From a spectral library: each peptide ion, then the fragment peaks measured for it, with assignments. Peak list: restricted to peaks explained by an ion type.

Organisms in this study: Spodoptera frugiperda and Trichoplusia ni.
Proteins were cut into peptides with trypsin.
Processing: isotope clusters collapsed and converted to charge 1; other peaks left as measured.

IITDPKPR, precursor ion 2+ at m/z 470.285
158.092/1.01 y_1-NH3
175.119/5.28 y_1
187.144/1.42 int(IT-CO)
189.087/1.56 int(TD-CO)
197.129/1.23 int(IT-H2O)
199.180/45.21 a_2
215.139/1.71 int(IT)
217.082/1.99 int(TD)
226.155/4.28 int(PK)
227.175/10.47 b_2
249.163/15.55 y_4++
255.145/5.51 y_2-NH3
272.172/8.53 y_2
400.267/1.26 y_3
480.294/3.78 y_4-NH3
497.319/100.00 y_4
612.346/4.33 y_5
713.394/22.08 y_6
808.466/1.14 y_7-H2O
826.478/8.62 y_7
Assignment confidence: 99%

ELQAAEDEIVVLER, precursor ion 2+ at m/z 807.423
172.108/11.57 int(QA-CO)
175.119/60.89 y_1
200.103/19.46 int(QA)
201.087/14.83 int(AE)
215.139/50.78 a_2
225.123/35.60 b_2-H2O
242.150/22.53 int(LQ)
243.133/16.31 b_2
272.124/9.09 int(AAE)
304.161/19.37 y_2
353.182/88.48 b_3-H2O
371.193/25.02 b_3
417.246/31.37 y_3
424.219/32.35 b_4-H2O
442.228/8.76 b_4
495.254/8.76 b_5-H2O
516.314/32.67 y_4
615.384/34.52 y_5
728.465/27.15 y_6
857.511/43.46 y_7
972.536/64.40 y_8
1083.566/12.68 y_9-H2O
1101.579/79.69 y_9
1172.615/100.00 y_10
1243.652/98.24 y_11
1353.702/23.22 y_12-H2O
1371.715/10.58 y_12
Assignment confidence: 99%

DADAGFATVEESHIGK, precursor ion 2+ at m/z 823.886
110.071/18.43 H immonium
120.081/40.14 F immonium
129.102/14.18 y_1-H2O
147.113/12.65 y_1
159.076/48.66 a_2
177.102/9.13 int(GF-CO)
187.071/77.83 b_2
204.134/31.59 y_2
205.097/10.47 int(GF)
223.155/7.44 int(HI-CO)
225.098/8.60 int(SH)
244.093/27.00 int(DAG)
251.150/14.37 int(HI)
276.135/19.02 int(AGF)
284.088/6.86 b_3-H2O
302.098/100.00 b_3
315.129/7.48 int(ADAG)
317.218/20.12 y_3
338.182/9.78 int(SHI)
373.136/12.28 b_4
391.160/12.82 int(DAGF)
412.145/8.61 b_5-H2O
430.156/30.08 b_5
454.277/25.12 y_4
483.183/10.98 int(EESH)
541.310/26.29 y_5
559.214/6.71 b_6-H2O
577.226/8.90 b_6
670.353/16.10 y_6
781.386/8.89 y_7-H2O
799.394/31.54 y_7
898.462/25.24 y_8
999.509/42.33 y_9
1070.541/52.34 y_10
1217.616/12.73 y_11
1274.638/22.55 y_12
Assignment confidence: 99%

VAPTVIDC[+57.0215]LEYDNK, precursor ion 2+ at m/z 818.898
129.102/100.00 y_1-H2O
130.086/14.40 y_1-NH3
136.076/47.30 Y immonium
143.118/30.47 a_2
147.113/25.17 y_1
171.113/69.31 b_2
244.129/14.14 y_2-NH3
261.156/66.03 y_2
270.145/16.99 int(APT)
280.166/77.55 int(PTV-H2O)
298.176/55.64 int(PTV)
351.204/19.89 b_4-H2O
369.213/9.79 b_4
376.183/28.43 y_3
389.148/21.52 int(IDC[+57.0215])
403.165/11.50 int(C[+57.0215]LE)
450.273/11.23 b_5-H2O
518.192/22.49 int(DC[+57.0215]LE)
526.290/15.33 int(PTVID)
539.247/44.04 y_4
668.290/26.50 y_5
781.378/14.09 y_6
941.404/28.33 y_7
1056.431/52.89 y_8
1169.514/65.74 y_9
1268.584/35.29 y_10
1369.630/22.54 y_11
1466.689/16.53 y_12
Assignment confidence: 99%

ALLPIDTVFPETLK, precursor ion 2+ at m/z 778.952
120.081/54.54 F immonium
129.102/35.35 y_1-H2O
130.086/15.08 y_1-NH3
147.113/27.32 y_1
157.134/59.38 a_2
183.149/100.00 int(LP-CO)
185.129/78.12 b_2
197.128/6.70 int(TL-H2O)
201.123/11.07 int(TV)
211.144/33.62 int(LP)
215.139/8.60 int(TL)
227.102/11.43 int(PE)
260.197/8.36 y_2
298.212/6.29 b_3
310.139/6.43 int(PET-H2O)
326.171/45.56 int(PID)
328.150/10.95 int(PET)
361.244/15.50 y_3
427.218/14.32 int(PIDT)
526.289/7.81 int(PIDTV)
587.341/69.87 y_5
673.358/6.56 int(PIDTVF)
734.409/42.29 y_6
833.479/12.29 y_7
934.525/21.90 y_8
1049.551/59.77 y_9
1162.638/17.76 y_10
1259.687/31.05 y_11
Assignment confidence: 99%

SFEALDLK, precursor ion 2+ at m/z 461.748
120.081/37.62 F immonium
129.102/15.27 y_1-H2O
130.086/8.19 y_1-NH3
147.113/17.04 y_1
157.134/2.00 int(AL-CO)
173.092/1.95 int(EA-CO)
183.075/1.40 int(EA-H2O)
185.129/2.63 int(AL)
201.087/5.18 int(EA)
201.124/4.84 int(LD-CO)
207.113/100.00 a_2
229.118/5.36 int(LD)
235.107/12.62 b_2
242.186/3.34 y_2-H2O
249.123/5.24 int(FE-CO)
260.197/26.10 y_2
277.118/2.50 int(FE)
296.160/4.61 int(EAL-H2O)
300.156/8.11 int(ALD)
314.171/1.40 int(EAL)
346.139/1.46 b_3-H2O
348.156/1.24 int(FEA)
357.211/1.65 y_3-H2O
364.149/1.49 b_3
375.224/9.31 y_3
429.198/7.46 int(EALD)
488.308/4.21 y_4
559.345/9.81 y_5
670.378/5.11 y_6-H2O
688.387/13.26 y_6
Assignment confidence: 99%